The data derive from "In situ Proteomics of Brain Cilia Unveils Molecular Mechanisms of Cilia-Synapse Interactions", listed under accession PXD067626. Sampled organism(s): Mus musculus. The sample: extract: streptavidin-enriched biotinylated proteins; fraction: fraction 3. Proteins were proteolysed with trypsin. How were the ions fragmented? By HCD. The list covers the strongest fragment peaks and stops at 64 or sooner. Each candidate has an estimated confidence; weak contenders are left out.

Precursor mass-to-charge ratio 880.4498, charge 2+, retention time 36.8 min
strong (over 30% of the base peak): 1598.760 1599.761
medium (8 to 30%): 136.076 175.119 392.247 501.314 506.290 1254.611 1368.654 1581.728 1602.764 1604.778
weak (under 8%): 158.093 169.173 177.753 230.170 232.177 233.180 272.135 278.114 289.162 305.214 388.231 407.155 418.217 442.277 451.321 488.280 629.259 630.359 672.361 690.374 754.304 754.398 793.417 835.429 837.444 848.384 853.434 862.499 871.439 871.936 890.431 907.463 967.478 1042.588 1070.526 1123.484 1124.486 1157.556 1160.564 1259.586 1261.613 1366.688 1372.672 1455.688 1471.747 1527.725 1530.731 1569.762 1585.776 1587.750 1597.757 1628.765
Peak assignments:
imm. Y	136.076
y1-17	158.093
y1	175.119
y2-17	272.135
int. YN	278.114
y2	289.162
cleaved tag	305.214
y3	388.231
b1	392.247
int. NYE	407.155
b2-18	488.280
y4	501.314
b2	506.290
y5	630.359
b4-18	672.361
b4	690.374
int. PSYNYE	754.304
y6	793.417
b5-18	835.429
b5	853.434
precursor-18^2	871.439
precursor-17^2	871.936
y7-17	890.431
y7	907.463
b6	967.478
y8	1070.526
y9	1157.556
y10	1254.611
b8	1259.586
y11	1368.654
b9	1372.672
b10	1471.747
b11	1585.776
Ranking:
#1 [+304.2071]-SNPSYNYEIVNR - very strong
PTMs: a TMTpro tag on the N-terminus
Calculated monoisotopic mass: 1758.8862 Da
Matched intensity: 43%
Cleavages seen: 11 of 11
Protein's organism: Mus musculus
Peptide ends: one end was not made by the enzyme
Order not fixed by the main ion series: none